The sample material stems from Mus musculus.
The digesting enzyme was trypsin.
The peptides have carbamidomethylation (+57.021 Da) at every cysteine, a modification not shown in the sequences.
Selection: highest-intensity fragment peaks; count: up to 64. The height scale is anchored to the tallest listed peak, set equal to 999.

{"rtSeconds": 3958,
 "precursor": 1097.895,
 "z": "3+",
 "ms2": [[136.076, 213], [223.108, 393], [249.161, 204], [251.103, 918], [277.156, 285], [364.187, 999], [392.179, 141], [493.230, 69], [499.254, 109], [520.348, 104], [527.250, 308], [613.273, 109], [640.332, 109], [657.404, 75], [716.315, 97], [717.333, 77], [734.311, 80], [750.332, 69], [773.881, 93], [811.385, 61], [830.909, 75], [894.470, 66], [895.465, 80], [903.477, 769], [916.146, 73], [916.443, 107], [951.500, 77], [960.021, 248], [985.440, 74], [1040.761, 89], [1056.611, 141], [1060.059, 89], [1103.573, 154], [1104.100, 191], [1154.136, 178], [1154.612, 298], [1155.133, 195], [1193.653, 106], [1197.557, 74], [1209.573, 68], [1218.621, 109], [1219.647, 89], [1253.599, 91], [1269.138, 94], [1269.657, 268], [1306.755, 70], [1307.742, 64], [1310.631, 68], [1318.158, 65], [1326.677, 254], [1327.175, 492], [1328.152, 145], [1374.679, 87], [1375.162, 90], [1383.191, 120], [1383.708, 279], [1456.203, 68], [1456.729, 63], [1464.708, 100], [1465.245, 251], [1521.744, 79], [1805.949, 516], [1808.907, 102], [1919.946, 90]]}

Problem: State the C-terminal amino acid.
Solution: K, that is, lysine.

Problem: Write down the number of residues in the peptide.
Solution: 28 residues in total.

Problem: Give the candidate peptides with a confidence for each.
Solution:
1) SYIYLDTETSSILPCNQIHTVQAHFILK, probability 0.99

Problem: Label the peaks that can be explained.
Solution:
ion	m/z
immonium Y	136.076
a2	223.108
internal YI-CO	249.161
b2	251.103
internal YI	277.156
b3	364.187
internal YLD	392.179
internal YLDT	493.230
a4	499.254
y4	520.348
b4	527.250
internal PCNQI	613.273
b5	640.332
y5	657.404
internal PCNQIH	750.332
y15-H2O²⁺	894.470
y15²⁺	903.477
y16-NH3²⁺	951.500
y16²⁺	960.021
b8	985.440
y9	1056.611
y18²⁺	1060.059
y19²⁺	1103.573
y20²⁺	1154.136
b21-H2O²⁺	1209.573
y21²⁺	1218.621
y22²⁺	1269.138
y11	1306.755
b23²⁺	1318.158
y23²⁺	1326.677
y23²⁺ iso1	1327.175
y24-NH3²⁺	1374.679
y24²⁺	1383.191
y15	1805.949

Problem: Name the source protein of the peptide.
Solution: Murinoglobulin-1 (Mug1, P28665), residues 447 to 474; it is shared, with other genes numbering 1.